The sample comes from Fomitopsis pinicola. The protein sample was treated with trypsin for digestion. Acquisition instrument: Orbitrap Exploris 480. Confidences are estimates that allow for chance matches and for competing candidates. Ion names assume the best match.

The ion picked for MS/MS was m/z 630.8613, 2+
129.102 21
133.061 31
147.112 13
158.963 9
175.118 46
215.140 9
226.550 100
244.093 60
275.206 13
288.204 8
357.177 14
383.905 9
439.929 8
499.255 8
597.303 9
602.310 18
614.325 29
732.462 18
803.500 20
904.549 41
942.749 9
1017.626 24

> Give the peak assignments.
{"y1": 147.112, "y2": 275.206, "y7": 732.462, "y8": 803.500, "y9": 904.549, "y10": 1017.626, "b2": 244.093, "b3": 357.177, "y1-H2O": 129.102}

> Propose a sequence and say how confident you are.
  DQLTASSVAIKK	very strong

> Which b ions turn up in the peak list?
b2 and b3.